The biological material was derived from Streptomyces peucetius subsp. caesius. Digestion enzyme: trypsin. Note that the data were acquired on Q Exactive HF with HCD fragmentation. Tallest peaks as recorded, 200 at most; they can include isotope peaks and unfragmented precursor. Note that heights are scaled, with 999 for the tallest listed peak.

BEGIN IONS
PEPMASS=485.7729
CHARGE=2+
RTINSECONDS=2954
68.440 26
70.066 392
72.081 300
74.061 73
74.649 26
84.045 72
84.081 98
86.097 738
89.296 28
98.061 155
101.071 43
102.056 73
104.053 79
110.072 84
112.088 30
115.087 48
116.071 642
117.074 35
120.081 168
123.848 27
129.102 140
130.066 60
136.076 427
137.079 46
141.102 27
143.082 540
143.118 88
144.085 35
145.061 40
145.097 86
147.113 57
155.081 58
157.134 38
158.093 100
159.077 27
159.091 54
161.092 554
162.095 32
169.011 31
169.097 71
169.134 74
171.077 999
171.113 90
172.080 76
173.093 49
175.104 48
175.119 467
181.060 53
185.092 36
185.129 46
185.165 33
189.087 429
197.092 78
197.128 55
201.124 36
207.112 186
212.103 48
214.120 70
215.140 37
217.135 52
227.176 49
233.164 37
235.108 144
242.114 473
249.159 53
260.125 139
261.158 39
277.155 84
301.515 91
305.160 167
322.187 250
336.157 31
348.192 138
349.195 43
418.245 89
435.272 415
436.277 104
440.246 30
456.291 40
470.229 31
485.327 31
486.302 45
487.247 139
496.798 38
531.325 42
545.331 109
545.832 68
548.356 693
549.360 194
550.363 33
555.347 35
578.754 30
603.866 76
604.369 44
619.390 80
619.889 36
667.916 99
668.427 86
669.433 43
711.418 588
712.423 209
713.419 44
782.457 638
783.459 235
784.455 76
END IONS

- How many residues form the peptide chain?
  Residue count: 8.

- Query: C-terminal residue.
  It is arginine (R).

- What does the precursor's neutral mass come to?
  It is 969.531 Da, since (m/z − 1.00728) × 2 gives that value.

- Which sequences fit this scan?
  STAYLLFR - 99%

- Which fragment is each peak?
  immonium T at 74.061 | immonium L/I at 86.097 | immonium R-NH3 at 112.088 | immonium F at 120.081 | immonium Y at 136.076 | immonium Y+i at 137.079 | int. TA-CO at 145.097 | int. TA-H2O at 155.081 | y1-NH3 at 158.093 | a2 at 161.092 | a2+i at 162.095 | b2-H2O at 171.077 | b2-H2O+i at 172.080 | int. TA at 173.093 | y1 at 175.119 | b2 at 189.087 | int. AY-CO at 207.112 | int. LL at 227.176 | int. LF-CO at 233.164 | int. AY at 235.108 | b3-H2O at 242.114 | int. YL-CO at 249.159 | b3 at 260.125 | int. LF at 261.158 | int. YL at 277.155 | y2-NH3 at 305.160 | y2 at 322.187 | int. TAY at 336.157 | int. AYL at 348.192 | int. AYL+i at 349.195 | y3-NH3 at 418.245 | y3 at 435.272 | y3+i at 436.277 | y4-NH3 at 531.325 | y4 at 548.356 | y4+i at 549.360 | y4+2i at 550.363 | y5 at 711.418 | y5+i at 712.423 | y6 at 782.457 | y6+i at 783.459

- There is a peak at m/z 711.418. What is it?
  Ion: y5. m/z: 711.418. Corresponds to the last 5 residues (YLLFR), charge 1+.

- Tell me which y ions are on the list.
  y1, y2, y3, y4, y5 and y6.